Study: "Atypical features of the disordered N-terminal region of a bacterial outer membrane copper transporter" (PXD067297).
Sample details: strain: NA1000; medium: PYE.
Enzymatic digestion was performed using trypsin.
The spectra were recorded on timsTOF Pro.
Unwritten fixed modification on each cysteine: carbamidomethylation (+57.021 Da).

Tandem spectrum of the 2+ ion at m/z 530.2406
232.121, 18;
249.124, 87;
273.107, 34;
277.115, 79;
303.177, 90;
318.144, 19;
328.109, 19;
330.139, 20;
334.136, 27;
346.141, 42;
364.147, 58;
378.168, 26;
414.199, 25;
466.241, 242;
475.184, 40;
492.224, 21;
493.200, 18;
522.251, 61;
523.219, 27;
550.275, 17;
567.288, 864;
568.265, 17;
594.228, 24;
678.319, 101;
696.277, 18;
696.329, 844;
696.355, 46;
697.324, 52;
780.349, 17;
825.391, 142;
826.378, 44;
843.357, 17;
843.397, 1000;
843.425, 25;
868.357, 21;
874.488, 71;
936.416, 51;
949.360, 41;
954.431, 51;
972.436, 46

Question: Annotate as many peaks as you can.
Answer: 303.177 = y3 +GAR | 466.241 = y4 +Y | 567.288 = y5 +T | 696.329 = y6 +E | 843.397 = y7 +F | 972.436 = y8 +E | 364.147 = b3 +SEF | 678.319 = y6-H2O | 825.391 = y7-H2O | 826.378 = y7-NH3 | 954.431 = y8-H2O | 346.141 = b3-H2O | 475.184 = b4-H2O | 249.124 = int EF-CO | 277.115 = int EF | 378.168 = int FET

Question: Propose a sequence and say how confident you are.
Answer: SEFETYGAR
Confidence in the match: 99%

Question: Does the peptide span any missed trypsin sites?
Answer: None present.

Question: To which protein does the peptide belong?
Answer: TonB-dependent receptor (CCNA_03249, A0A0H3CBW4), residues 76 to 84; the same sequence is also encoded elsewhere (other genes: 1).